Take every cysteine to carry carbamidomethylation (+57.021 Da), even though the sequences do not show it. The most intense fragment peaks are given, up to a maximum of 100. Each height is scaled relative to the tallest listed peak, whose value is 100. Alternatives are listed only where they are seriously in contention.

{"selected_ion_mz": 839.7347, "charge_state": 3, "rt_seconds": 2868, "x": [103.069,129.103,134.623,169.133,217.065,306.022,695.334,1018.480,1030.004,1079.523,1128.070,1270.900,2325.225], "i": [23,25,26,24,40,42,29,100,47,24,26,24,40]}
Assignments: 1018.480 = y7 | 1030.004 = y16^2 | 1079.523 = y17^2 | 1128.070 = y18^2
Proposed sequence: M(+15.99)DPVNNINVDKDKPYLYCFR
Reliability: 0.60
Other possibilities: something else (confidence 0.40)

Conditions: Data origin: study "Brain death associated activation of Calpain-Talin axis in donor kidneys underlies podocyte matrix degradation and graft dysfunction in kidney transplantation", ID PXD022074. The sample material stems from Homo sapiens. The study asks whether proteolytic degradation of podocyte cytoskeletal proteins in kidneys donated after brain death relates to post-transplant graft dysfunction. Pooled donor kidney biopsies from suboptimal and good outcome groups were separated by SDS-PAGE, and gel lanes were cut into slices for protein topography and migration analysis (PROTOMAP). Each pool was run in two aliquot lanes. Experimental condition: run type: fraction series; material: kidney cortex biopsy, pooled; fraction: gel slice 03. The proteins were cleaved with trypsin. Instrument = Q Exactive HF.